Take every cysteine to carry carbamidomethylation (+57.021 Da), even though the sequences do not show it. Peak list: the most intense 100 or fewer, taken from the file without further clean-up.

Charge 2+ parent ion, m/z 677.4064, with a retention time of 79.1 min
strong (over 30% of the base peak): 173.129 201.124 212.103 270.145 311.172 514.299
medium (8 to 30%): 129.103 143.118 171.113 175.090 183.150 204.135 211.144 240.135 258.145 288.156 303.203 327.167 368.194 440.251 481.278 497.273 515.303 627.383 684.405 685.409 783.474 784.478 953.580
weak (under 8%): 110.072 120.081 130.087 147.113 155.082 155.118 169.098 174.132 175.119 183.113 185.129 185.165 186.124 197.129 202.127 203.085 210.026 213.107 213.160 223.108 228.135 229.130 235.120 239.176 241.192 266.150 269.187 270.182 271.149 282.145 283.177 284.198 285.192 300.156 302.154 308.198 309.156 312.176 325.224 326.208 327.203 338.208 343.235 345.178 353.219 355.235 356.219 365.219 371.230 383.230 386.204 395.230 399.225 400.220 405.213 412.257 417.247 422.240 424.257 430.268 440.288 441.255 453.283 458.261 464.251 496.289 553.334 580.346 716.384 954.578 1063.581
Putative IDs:
1. SLSLGIVGLPNVGK (confident)
Error: -3.3 ppm | Bond coverage: 12 of 13 | Neutral mass: 1352.798 Da | Order not shown by the fragments: S1-L2
Explained peaks: 147.113 y1, 204.135 y2, 303.203 y3, 417.247 y4, 514.299 y5, 627.383 y6, 684.405 y7, 783.474 y8, 953.580 y10, 201.124 b2, 288.156 b3, 458.261 b5, 129.103 y1-H2O, 130.087 y1-NH3, 186.124 y2-H2O, 285.192 y3-H2O, 400.220 y4-NH3, 497.273 y5-NH3, 183.113 b2-H2O, 270.145 b3-H2O, 383.230 b4-H2O, 440.251 b5-H2O, 553.334 b6-H2O, 173.129 a2, 430.268 a5, 143.118 int LG-CO, 171.113 int LG, 183.150 int LP-CO, 185.165 int IV-CO, 211.144 int LP, 212.103 int PN, 213.160 int IV, 240.135 int SLG-H2O, 258.145 int SLG, 270.182 int GIV, 284.198 int LGI, 311.172 int PNV, 327.203 int GIVG, 368.194 int PNVG, 371.230 int LSLG, 424.257 int LPNV, 174.132 a2 13C, 202.127 b2 13C, 213.107 int PN 13C, 271.149 b3-H2O 13C, 312.176 int PNV 13C, 441.255 b5-H2O 13C, 515.303 y5 13C, 685.409 y7 13C, 784.478 y8 13C, 954.578 y10 13C

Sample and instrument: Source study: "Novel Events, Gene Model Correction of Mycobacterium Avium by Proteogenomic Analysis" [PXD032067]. The specimen is from Mycobacterium avium 104. Deep proteomic and proteogenomic characterisation of Mycobacterium avium strain 104 grown to mid-log phase, to identify novel peptides, correct gene models and detect variant proteins. A pool of three biological replicate cultures was fractionated into 12 basic reversed-phase fractions and analysed by DDA in technical triplicate; unfractionated digests were analysed by DIA to validate a spectral library. Conditions of this sample: strain: 104 (cyan fluorescent protein plasmid); material: cells (cell pellet lysate); medium: 7H9 with albumin dextrose catalase, glycerol, Tween80, kanamycin; time: mid-log phase. Enzyme used for proteolysis: trypsin. Instrument = Orbitrap Fusion.